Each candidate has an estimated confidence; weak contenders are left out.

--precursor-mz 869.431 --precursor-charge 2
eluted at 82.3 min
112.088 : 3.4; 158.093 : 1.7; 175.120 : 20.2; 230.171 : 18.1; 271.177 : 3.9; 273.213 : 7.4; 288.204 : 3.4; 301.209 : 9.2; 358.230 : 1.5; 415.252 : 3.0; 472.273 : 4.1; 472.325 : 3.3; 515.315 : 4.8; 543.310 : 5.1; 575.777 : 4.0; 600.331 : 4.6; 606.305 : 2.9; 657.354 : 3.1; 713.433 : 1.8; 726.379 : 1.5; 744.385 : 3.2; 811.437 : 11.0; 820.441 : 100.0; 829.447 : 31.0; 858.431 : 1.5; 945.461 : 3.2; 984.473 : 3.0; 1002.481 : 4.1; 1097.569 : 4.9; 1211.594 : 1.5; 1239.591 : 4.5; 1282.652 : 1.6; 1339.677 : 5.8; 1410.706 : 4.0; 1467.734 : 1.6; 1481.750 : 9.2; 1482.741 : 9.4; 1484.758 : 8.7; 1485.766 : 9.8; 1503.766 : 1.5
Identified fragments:
| m/z | ion |
|---|---|
| 175.12 | y1+ +R |
| 288.20 | y2+ +L |
| 472.33 | y4+ +AI |
| 301.21 | b1+ +[TMT6plex]-A |
| 358.23 | b2+ +G |
| 415.25 | b3+ +G |
| 472.27 | b4+ +G |
| 543.31 | b5+ +A |
| 600.33 | b6+ +G |
| 657.35 | b7+ +G |
| 744.39 | b8+ +S |
| 858.43 | b10+ +GG |
| 945.46 | b11+ +S |
| 1002.48 | b12+ +G |
| 158.09 | y1-NH3+ |
| 271.18 | y2-NH3+ |
| 1097.57 | y13-H3PO4+ |
| 1282.65 | y16-H3PO4+ |
| 1339.68 | y17-H3PO4+ |
| 726.38 | b8-H2O+ |
| 984.47 | b12-H2O+ |
| 1239.59 | b15-H3PO4+ |
| 273.21 | a1+ |
| 515.32 | a5+ |
| 820.44 | precursor-H3PO4++ |
| 112.09 | imm. R-NH3 |
| 230.17 | tag ion |
ID: [TMT6plex]-AGGGAGGSGGSGPS[Phospho]AILR (65%); else [TMT6plex]-AGGGAGGSGGS[Phospho]GPSAILR (35%)
Species: Mus musculus
Precursor neutral mass: 1736.847 Da

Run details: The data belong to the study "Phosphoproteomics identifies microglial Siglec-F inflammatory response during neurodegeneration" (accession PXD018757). This one is from Mus musculus. Recorded for this sample: method: TMT labelled, phosphopeptide enrichment, LC-MS/MS. Cleavage enzyme: trypsin. These are HCD spectra.